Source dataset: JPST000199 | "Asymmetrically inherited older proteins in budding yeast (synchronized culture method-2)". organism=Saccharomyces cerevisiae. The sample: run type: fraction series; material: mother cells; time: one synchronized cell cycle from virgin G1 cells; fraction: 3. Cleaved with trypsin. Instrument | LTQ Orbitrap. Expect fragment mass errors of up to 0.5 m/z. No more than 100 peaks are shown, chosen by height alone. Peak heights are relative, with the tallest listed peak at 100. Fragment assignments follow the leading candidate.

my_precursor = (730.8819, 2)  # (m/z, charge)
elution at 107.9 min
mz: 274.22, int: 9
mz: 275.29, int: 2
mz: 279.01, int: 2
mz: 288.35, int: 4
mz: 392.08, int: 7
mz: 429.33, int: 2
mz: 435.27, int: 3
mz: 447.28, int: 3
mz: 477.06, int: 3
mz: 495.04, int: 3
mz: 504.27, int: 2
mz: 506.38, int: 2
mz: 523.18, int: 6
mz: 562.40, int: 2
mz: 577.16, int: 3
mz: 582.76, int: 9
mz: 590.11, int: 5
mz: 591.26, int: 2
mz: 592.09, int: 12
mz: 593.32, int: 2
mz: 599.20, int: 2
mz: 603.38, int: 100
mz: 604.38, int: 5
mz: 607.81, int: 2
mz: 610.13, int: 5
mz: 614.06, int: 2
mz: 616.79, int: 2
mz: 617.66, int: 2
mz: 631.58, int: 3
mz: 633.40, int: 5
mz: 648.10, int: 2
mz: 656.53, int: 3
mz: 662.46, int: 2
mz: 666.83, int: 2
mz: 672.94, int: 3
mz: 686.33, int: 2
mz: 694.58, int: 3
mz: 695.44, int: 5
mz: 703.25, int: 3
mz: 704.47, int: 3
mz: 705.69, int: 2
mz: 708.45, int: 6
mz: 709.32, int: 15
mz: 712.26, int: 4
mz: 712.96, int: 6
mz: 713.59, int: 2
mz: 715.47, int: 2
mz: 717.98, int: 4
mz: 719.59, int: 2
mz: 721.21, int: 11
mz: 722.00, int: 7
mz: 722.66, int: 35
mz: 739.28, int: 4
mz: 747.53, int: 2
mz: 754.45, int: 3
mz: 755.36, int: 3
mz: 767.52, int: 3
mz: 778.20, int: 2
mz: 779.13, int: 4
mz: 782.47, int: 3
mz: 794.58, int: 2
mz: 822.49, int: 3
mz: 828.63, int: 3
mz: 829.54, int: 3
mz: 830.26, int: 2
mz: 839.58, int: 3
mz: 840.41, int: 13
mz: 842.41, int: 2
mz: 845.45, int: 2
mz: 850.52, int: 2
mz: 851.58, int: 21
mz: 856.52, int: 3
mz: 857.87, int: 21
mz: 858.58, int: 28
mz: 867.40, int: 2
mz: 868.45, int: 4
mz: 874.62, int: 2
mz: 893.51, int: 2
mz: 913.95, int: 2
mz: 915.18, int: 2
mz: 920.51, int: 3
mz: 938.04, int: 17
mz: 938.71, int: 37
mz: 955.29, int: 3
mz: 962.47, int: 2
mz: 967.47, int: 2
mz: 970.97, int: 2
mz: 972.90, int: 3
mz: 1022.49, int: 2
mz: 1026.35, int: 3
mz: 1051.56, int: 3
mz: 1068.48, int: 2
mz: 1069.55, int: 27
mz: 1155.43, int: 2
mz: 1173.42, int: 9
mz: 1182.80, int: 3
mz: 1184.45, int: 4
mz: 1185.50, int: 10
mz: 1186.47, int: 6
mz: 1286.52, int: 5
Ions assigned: 938.71 (y8) | 1069.55 (y9) | 851.58 (y7) | 592.09 (b5-H2O or y10^2) | 721.21 (b6-H2O) | 582.76 (y10-H2O^2) | 392.08 (b3) | 523.18 (b4) | 610.13 (b5) | 739.28 (b6) | 1051.56 (y9-H2O) | 920.51 (y8-H2O) | 279.01 (b2)
Leading candidate: YDIMSELPAFIR[Label:13C(6)] (confidence 75%); else something unlisted (confidence 25%)
Precursor neutral mass: 1459.749 Da